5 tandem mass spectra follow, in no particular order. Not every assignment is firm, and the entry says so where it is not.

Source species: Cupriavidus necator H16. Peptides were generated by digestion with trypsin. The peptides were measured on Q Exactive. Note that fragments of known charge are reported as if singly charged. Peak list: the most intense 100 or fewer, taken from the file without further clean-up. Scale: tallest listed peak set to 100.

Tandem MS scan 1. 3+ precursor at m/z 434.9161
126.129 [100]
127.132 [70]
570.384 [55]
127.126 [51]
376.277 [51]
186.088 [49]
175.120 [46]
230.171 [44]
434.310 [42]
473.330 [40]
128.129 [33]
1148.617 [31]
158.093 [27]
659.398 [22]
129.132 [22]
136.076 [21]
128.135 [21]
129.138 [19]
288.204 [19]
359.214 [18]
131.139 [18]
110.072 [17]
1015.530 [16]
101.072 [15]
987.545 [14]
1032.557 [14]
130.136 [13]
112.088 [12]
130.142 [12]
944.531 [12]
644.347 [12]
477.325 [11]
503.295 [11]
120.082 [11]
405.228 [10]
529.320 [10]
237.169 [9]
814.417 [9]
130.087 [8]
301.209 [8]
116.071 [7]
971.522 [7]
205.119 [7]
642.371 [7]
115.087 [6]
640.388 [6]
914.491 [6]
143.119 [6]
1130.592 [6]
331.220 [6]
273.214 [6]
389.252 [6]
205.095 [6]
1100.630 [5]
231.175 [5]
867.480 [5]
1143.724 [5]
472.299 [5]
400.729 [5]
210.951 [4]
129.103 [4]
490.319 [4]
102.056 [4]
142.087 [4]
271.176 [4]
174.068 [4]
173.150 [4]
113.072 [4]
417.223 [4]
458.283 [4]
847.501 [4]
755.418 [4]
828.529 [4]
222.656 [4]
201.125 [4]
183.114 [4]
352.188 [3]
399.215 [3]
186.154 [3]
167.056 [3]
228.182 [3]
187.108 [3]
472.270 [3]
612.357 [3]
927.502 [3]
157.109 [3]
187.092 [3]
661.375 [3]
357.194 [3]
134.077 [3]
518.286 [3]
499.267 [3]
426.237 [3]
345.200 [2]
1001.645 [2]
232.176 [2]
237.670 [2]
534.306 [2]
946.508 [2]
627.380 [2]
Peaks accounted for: y_1 = 175.120 | y_2 = 288.204 | y_3 = 389.252 | y_4 = 503.295 | y_5 = 659.398 | y_8 = 944.531 | b_1 = 359.214 | b_2 = 472.299 | b_3 = 529.320 | b_4 = 644.347 | b_5++ = 400.729 | b_6 = 914.491 | y_1-H2O = 157.109 | y_1-NH3 = 158.093 | y_2-NH3 = 271.176 | y_5-NH3 = 642.371 | y_7-NH3 = 814.417 | y_8-NH3 = 927.502 | b_7-H2O++ = 499.267 | a_1 = 331.220 | imm. E = 102.056 | imm. R-NH3 = 112.088 | cleaved tag = 230.171 | tag reporter = 126.129 | tag reporter = 127.126 | tag reporter = 127.132 | tag reporter = 128.129 | tag reporter = 128.135 | tag reporter = 129.132 | tag reporter = 129.138 | tag reporter = 130.136 | tag reporter = 130.142 | tag reporter = 131.139 | cleaved tag isotope = 231.175
Sequence: [TMT6plex]-EIGDRNTIR [99%]
Monoisotopic mass: 1301.7255 Da
Intensity explained: 52%

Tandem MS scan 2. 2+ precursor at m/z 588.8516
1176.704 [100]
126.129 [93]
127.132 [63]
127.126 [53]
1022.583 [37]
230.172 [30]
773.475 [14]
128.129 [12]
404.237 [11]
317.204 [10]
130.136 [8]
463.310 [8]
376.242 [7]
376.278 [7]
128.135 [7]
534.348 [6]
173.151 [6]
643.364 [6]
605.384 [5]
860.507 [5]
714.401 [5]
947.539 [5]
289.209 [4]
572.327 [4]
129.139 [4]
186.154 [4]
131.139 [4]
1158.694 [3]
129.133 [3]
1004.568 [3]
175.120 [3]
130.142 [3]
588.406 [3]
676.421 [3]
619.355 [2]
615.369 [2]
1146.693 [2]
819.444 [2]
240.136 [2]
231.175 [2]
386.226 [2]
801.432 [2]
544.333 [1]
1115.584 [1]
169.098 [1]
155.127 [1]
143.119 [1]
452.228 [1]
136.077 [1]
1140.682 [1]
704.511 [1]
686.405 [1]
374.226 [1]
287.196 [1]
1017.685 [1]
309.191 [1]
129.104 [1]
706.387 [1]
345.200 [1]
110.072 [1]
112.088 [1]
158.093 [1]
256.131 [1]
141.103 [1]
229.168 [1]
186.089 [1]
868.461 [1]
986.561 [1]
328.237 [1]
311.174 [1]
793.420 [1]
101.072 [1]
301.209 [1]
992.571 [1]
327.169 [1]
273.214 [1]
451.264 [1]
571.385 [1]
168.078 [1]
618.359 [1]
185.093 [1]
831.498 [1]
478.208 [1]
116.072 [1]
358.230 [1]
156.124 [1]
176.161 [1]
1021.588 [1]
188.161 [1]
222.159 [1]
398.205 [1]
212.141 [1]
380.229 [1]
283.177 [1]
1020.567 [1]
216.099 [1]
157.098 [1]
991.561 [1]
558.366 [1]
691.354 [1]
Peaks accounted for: y_1 = 376.278 | y_2 = 463.310 | y_3 = 534.348 | y_4 = 605.384 | y_5 = 676.421 | y_6 = 773.475 | y_7 = 860.507 | b_1 = 317.204 | b_2 = 404.237 | b_4 = 572.327 | b_5 = 643.364 | b_6 = 714.401 | b_7 = 801.432 | b_2-H2O = 386.226 | a_1 = 289.209 | a_2 = 376.242 | a_4 = 544.333 | a_5 = 615.369 | a_6 = 686.405 | prec = 1176.704 | PAA internal = 240.136 | SPA internal = 256.131 | PAAA internal = 311.174 | SPAA internal = 327.169 | PAAAS internal = 398.205 | cleaved tag = 230.172 | tag reporter = 126.129 | tag reporter = 127.126 | tag reporter = 127.132 | tag reporter = 128.129 | tag reporter = 128.135 | tag reporter = 129.133 | tag reporter = 129.139 | tag reporter = 130.136 | tag reporter = 130.142 | tag reporter = 131.139 | cleaved tag isotope = 231.175
Sequence: [TMT6plex]-SSPAAASK[TMT6plex] [99%]
Monoisotopic mass: 1175.6916 Da
Intensity explained: 82%

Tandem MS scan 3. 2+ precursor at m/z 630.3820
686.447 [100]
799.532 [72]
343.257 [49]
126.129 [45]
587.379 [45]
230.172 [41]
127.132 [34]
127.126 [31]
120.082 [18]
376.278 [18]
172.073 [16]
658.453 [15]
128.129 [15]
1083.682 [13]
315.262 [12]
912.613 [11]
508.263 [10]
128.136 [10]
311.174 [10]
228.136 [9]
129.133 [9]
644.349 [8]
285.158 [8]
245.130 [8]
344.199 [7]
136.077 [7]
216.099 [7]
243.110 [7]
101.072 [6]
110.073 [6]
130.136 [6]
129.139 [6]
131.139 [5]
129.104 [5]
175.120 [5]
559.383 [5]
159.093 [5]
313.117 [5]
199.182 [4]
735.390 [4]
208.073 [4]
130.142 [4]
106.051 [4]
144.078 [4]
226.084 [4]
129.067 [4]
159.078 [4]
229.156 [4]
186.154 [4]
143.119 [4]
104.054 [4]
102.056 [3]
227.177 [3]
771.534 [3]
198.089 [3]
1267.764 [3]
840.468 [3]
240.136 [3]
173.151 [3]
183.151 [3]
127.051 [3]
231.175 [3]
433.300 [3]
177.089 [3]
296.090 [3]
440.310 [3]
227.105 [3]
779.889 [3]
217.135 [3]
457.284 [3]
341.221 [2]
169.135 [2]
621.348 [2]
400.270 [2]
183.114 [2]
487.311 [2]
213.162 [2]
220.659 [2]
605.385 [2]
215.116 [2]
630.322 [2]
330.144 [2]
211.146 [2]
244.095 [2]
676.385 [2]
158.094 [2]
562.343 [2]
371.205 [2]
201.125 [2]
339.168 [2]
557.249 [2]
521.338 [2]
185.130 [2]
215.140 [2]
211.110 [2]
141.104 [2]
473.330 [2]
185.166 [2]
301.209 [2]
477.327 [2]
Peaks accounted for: y_1 = 106.051 | y_2 = 177.089 | b_1 = 343.257 | b_2 = 440.310 | b_3 = 587.379 | b_4 = 686.447 | b_5 = 799.532 | b_6 = 912.613 | b_8 = 1083.682 | y_2-H2O = 159.078 | y_3-H2O = 216.099 | y_4-H2O = 330.144 | a_1 = 315.262 | a_3 = 559.383 | a_4 = 658.453 | a_5 = 771.534 | GA-CO internal = 101.072 | GA internal = 129.067 | NG-CO internal = 144.078 | NG internal = 172.073 | VL-CO internal = 185.166 | LL-CO internal = 199.182 | VL internal = 213.162 | PF-CO internal = 217.135 | LL internal = 227.177 | LN internal = 228.136 | NGA internal = 243.110 | PF internal = 245.130 | LNG internal = 285.158 | LLN internal = 341.221 | PFV internal = 344.199 | PFVL internal = 457.284 | imm. F = 120.082 | cleaved tag = 230.172 | tag reporter = 126.129 | tag reporter = 127.126 | tag reporter = 127.132 | tag reporter = 128.129 | tag reporter = 128.136 | tag reporter = 129.133 | tag reporter = 129.139 | tag reporter = 130.136 | tag reporter = 130.142 | tag reporter = 131.139 | cleaved tag isotope = 231.175
Sequence: [TMT6plex]-LPFVLLNGAS [99%]
Monoisotopic mass: 1258.7488 Da
Intensity explained: 77%

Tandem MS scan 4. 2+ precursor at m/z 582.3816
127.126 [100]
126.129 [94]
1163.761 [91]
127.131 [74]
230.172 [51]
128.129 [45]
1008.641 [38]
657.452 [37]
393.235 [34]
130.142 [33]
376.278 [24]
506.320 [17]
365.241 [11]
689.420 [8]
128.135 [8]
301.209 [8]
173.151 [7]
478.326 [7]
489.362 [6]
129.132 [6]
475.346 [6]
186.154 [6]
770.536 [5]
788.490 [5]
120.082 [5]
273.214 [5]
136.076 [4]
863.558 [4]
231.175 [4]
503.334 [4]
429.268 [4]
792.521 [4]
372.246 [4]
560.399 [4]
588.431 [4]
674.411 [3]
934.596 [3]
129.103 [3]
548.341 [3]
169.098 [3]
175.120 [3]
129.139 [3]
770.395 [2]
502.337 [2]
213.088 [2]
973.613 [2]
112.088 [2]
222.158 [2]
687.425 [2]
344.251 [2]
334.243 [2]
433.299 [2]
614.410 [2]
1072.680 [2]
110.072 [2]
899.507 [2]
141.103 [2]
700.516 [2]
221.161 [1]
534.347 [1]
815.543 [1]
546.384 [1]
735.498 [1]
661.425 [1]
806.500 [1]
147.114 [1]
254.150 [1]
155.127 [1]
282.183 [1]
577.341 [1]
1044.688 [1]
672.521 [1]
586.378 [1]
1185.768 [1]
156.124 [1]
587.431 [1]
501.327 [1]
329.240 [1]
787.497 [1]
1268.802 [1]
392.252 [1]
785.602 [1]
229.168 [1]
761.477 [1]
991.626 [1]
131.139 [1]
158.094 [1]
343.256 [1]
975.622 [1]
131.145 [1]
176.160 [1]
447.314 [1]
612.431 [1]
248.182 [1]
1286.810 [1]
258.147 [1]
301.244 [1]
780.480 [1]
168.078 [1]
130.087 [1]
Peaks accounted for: y_1 = 376.278 | y_2 = 475.346 | y_3 = 588.431 | y_4 = 735.498 | y_5 = 792.521 | y_6 = 863.558 | b_1 = 301.209 | b_2 = 372.246 | b_3 = 429.268 | b_5 = 689.420 | b_6 = 788.490 | a_1 = 273.214 | a_2 = 344.251 | a_5 = 661.425 | prec = 1163.761 | imm. F = 120.082 | cleaved tag = 230.172 | tag reporter = 126.129 | tag reporter = 127.126 | tag reporter = 127.131 | tag reporter = 128.129 | tag reporter = 128.135 | tag reporter = 129.132 | tag reporter = 129.139 | tag reporter = 130.142 | tag reporter = 131.139 | tag reporter = 131.145 | cleaved tag isotope = 231.175
Sequence: [TMT6plex]-AAGFLVK[TMT6plex] [99%]
Monoisotopic mass: 1162.7480 Da
Intensity explained: 69%

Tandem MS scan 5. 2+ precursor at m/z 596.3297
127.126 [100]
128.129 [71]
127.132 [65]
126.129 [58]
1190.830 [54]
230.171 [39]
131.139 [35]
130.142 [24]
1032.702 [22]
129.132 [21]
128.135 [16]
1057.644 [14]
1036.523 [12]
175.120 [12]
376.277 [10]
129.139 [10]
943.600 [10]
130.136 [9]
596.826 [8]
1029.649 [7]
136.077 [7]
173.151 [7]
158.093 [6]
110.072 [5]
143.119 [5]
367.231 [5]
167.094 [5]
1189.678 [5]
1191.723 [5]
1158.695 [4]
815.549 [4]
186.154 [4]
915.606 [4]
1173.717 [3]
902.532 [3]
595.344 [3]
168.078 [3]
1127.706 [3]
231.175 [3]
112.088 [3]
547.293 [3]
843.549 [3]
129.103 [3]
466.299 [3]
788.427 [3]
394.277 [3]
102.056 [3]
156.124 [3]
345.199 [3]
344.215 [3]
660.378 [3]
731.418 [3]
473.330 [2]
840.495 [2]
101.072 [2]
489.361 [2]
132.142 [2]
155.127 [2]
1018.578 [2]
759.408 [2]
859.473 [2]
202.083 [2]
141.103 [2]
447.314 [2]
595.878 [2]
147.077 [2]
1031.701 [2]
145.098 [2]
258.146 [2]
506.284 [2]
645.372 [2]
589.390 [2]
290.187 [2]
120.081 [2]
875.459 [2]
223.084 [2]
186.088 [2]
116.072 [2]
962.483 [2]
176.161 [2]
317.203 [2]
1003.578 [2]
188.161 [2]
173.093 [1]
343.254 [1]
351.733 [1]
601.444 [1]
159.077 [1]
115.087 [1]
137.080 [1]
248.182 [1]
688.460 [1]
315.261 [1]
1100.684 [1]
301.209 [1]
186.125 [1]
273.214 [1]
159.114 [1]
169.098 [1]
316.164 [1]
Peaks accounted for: y_1 = 175.120 | y_7 = 645.372 | y_9 = 875.459 | b_1 = 317.203 | b_3 = 547.293 | b_4 = 660.378 | b_5 = 731.418 | b_6 = 788.427 | b_7 = 859.473 | y_1-NH3 = 158.093 | y_3-NH3 = 316.164 | imm. E = 102.056 | imm. R-NH3 = 112.088 | cleaved tag = 230.171 | tag reporter = 126.129 | tag reporter = 127.126 | tag reporter = 127.132 | tag reporter = 128.129 | tag reporter = 128.135 | tag reporter = 129.132 | tag reporter = 129.139 | tag reporter = 130.136 | tag reporter = 130.142 | tag reporter = 131.139 | tag reporter isotope = 132.142 | cleaved tag isotope = 231.175
Sequence: [TMT6plex]-STELAGASAR [80%] or another sequence or form [20%]